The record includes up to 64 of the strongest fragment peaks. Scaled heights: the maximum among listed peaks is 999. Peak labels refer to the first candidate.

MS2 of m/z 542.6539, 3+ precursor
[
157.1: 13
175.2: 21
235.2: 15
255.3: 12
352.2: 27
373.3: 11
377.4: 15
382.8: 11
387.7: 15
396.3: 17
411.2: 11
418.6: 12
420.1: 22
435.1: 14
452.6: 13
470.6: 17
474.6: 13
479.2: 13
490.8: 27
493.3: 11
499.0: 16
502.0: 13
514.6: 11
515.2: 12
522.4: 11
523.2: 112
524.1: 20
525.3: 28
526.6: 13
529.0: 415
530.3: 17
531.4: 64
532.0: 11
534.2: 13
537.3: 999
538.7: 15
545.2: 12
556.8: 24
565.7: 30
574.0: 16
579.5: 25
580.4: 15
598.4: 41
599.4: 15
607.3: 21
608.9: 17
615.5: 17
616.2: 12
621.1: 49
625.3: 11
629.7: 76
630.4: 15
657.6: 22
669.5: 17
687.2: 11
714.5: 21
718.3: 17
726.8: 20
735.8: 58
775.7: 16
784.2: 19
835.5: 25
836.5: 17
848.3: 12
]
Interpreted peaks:
y1 175.2
y3-NH3 352.2
y12³⁺ 490.8
y10²⁺ 579.5
y5-H2O 607.3
b10²⁺ 629.7
y11²⁺ 657.6
y12²⁺ 735.8
y7 835.5
y7 M+1 836.5
Best match: RRRPPQPIQQPPR (0.99)
Chemical formula: C70H120N28O17
Intensity explained: 12%
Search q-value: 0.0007
Species: Mus musculus
Measured neutral mass: 1624.940 Da
Order not shown by the fragments: P4-Q6, P7-Q10

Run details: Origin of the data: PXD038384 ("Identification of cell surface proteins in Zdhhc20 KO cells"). Sample species: Mus musculus. Sample conditions: material: pancreatic cancer cells; genotype: wild type (parental); extract: cell surface biotinylation enrichment. The digestion used trypsin. Acquisition details: instrument Orbitrap Fusion Lumos, fragmentation HCD. Expect fragment mass errors of up to 0.5 m/z.